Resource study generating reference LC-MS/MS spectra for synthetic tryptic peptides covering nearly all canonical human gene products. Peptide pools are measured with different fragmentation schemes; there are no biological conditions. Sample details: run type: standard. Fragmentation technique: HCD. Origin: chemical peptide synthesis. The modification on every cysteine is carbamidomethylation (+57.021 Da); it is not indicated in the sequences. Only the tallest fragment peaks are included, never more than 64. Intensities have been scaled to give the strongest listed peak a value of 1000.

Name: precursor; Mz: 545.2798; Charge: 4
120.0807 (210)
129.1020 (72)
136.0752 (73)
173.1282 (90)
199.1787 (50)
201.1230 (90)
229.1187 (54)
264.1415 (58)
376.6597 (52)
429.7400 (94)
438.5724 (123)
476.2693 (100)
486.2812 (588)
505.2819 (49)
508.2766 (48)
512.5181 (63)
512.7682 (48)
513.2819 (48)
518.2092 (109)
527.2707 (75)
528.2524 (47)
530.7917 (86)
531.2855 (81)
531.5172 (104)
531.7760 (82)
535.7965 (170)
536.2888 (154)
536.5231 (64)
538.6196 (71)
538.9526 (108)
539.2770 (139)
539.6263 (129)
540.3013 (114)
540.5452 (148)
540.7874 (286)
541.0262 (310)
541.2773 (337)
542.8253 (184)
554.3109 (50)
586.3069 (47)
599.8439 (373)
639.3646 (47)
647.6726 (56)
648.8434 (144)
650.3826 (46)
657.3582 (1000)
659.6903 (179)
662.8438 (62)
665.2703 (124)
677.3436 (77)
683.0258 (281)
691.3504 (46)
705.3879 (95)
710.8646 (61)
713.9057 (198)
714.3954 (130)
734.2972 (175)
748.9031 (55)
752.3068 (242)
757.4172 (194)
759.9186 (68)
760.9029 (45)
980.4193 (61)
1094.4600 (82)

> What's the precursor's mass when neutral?
The value is 2177.090 Da, the product of (m/z − 1.00728) and 4.

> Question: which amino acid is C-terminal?
It is lysine (K).

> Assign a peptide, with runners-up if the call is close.
MPASMFSIDNILAARPRCK (99%)

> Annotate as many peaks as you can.
429.7400 = y7^2+, 486.2812 = y8^2+, 542.8253 = y9^2+, 599.8439 = y10^2+, 657.3582 = y11^2+, 438.5724 = y11^3+, 713.9057 = y12^2+, 476.2693 = y12^3+, 757.4172 = y13^2+, 505.2819 = y13^3+, 554.3109 = y14^3+, 683.0258 = y18^3+, 512.5181 = y18^4+, 518.2092 = b5, 665.2703 = b6, 752.3068 = b7, 980.4193 = b9, 1094.4600 = b10, 129.1020 = y1-18, 648.8434 = y11-17^2+, 705.3879 = y12-17^2+, 748.9031 = y13-17^2+, 734.2972 = b7-18, 540.7874 = parent-18^4+, 541.0262 = parent-17^4+, 173.1282 = int(SI-28), 201.1230 = int(SI), 229.1187 = int(ID), 120.0807 = imm(F), 512.7682 = y18^4+ iso1, 541.2773 = parent-17^4+ iso1